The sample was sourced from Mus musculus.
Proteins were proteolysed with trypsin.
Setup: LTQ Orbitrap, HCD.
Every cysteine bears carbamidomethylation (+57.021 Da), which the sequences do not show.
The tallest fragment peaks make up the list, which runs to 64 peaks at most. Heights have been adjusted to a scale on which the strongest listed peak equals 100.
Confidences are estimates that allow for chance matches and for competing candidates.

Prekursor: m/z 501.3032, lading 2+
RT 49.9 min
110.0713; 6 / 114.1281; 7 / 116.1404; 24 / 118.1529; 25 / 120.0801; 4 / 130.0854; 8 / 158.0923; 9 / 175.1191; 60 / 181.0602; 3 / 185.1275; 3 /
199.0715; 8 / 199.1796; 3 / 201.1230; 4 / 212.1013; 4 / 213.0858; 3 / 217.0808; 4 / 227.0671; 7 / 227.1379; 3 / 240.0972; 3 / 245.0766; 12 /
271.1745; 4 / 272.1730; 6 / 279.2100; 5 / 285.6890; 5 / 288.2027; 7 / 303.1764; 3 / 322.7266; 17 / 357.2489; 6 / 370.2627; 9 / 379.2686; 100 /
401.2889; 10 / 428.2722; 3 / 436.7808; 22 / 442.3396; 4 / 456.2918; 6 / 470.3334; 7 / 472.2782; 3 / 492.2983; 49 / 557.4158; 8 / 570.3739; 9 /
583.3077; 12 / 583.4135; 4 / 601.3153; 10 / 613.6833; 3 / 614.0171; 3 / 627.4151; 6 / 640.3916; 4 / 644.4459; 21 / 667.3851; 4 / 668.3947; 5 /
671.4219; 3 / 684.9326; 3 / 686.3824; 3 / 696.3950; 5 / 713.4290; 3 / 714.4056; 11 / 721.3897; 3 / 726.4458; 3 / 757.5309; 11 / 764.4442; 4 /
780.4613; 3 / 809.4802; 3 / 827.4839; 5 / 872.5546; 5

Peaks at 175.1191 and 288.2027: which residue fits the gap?
That is a gap of 113.0836, so it matches leucine or isoleucine (L/I) (residue mass 113.0841).

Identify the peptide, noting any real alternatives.
EDLSK(+28.03)IIR (confidence 0.90)

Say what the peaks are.
* 379.27 = y6++
* 175.12 = y1
* 492.30 = parent-H2O++
* 436.78 = y7++
* 644.45 = y5
* 322.73 = y5++
* 583.31 = b5-H2O
* 245.08 = b2
* 714.41 = b6
* 757.53 = y6
* 601.32 = b5
* 401.29 = y3
* 158.09 = y1-NH3
* 370.26 = y6-H2O++
* 557.42 = y4
* 227.07 = b2-H2O
* 470.33 = int. LSK(+28.03)I
* 288.20 = y2
* 627.42 = y5-NH3
* 357.25 = int. LSK(+28.03)
* 696.40 = b6-H2O
* 279.21 = y4++
* 872.55 = y7
* 827.48 = b7
* 201.12 = int. LS
* 271.17 = y2-NH3
* 217.08 = a2
* 472.28 = int. DLSK(+28.03)
* 809.48 = b7-H2O
* 428.27 = y7-NH3++

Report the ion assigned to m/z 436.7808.
Ion y7++ is the peak at m/z 436.7808: the last 7 residues (DLSKIIR), charge 2+.

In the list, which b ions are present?
b2, b5, b6 and b7.

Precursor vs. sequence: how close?
m/z calculated: 501.3031. Resulting error: +0.2 ppm.